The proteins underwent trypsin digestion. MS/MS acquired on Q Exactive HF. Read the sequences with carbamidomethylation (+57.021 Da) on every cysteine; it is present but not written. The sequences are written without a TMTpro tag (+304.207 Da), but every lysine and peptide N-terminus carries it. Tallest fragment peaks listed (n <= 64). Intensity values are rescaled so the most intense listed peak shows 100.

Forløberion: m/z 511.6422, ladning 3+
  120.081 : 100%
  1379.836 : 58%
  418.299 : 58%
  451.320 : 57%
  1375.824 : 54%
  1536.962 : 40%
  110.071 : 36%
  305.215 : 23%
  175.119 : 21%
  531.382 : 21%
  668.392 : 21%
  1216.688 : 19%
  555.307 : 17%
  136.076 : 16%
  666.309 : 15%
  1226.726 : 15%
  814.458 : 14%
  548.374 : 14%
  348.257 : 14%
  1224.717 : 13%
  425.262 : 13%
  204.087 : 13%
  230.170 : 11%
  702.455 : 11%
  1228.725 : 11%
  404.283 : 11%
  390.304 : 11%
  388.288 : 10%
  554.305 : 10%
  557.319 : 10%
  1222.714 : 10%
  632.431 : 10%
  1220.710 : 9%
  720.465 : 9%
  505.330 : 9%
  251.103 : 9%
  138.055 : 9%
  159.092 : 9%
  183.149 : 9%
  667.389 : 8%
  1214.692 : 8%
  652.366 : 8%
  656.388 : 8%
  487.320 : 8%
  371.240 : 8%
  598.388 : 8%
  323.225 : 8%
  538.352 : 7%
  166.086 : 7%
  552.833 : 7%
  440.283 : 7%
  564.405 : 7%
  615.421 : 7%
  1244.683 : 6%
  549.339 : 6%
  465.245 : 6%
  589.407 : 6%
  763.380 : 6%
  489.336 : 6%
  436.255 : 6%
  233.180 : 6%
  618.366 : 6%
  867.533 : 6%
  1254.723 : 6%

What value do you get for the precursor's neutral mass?
Applying (m/z − 1.00728) × 3 yields 1531.905 Da.

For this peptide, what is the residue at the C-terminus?
Arginine [R].

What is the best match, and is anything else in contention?
LITSFLELHR (99%)

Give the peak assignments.
110.071 (immonium H); 120.081 (immonium F); 175.119 (y1); 305.215 (tag ion); 390.304 (a1); 418.299 (b1); 425.262 (y3); 531.382 (b2); 554.305 (y4); 632.431 (b3); 667.389 (y5); 814.458 (y6)

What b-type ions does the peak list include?
b1, b2 and b3.

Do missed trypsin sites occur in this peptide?
Zero missed sites.

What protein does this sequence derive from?
Cytochrome b-245 chaperone 1 (Cybc1, Q6AYA6), residues 156 to 165.

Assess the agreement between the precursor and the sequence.
The mass error is 0.0 ppm, as the calculated m/z is 511.6422.